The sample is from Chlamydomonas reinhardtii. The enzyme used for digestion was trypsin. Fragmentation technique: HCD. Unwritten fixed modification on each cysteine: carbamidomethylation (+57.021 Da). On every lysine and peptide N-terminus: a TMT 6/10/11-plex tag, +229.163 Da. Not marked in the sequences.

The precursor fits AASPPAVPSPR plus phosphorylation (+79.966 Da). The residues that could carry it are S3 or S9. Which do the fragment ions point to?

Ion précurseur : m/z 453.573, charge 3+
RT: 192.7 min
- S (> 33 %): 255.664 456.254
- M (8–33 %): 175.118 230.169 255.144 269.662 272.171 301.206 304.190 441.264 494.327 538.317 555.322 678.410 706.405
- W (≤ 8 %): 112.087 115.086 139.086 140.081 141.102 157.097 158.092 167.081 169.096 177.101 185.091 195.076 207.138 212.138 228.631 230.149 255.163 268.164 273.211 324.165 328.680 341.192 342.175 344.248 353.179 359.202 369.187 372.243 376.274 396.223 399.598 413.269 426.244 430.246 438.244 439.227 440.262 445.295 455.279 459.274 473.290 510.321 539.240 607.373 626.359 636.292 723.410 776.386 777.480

Supporting ion data: y4+ at 456.254, y5+ at 555.322 and y6+ at 626.359. Fit: S3, not S9. The site of modification is S3; the peptide is AAS[+79.9663]PPAVPSPR.

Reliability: very high, 99%
Assigned peaks: 175.118 (y1+), 272.171 (y2+), 359.202 (y3+), 456.254 (y4+), 228.631 (y4++), 555.322 (y5+), 626.359 (y6+), 723.410 (y7+), 301.206 (b1+), 372.243 (b2+), 539.240 (b3+), 636.292 (b4+), 158.092 (y1-NH3+), 255.144 (y2-NH3+), 341.192 (y3-H2O+), 342.175 (y3-NH3+), 438.244 (y4-H2O+), 439.227 (y4-NH3+), 441.264 (b3-H3PO4+), 538.317 (b4-H3PO4+), 706.405 (b6-H3PO4+), 273.211 (a1+), 344.248 (a2+), 141.102 (internal PA-CO), 157.097 (internal PS-CO), 167.081 (internal PS-H2O), 169.096 (internal PA), 185.091 (internal PS), 268.164 (internal PAV), 112.087 (R-NH3 immonium), 230.169 (whole tag)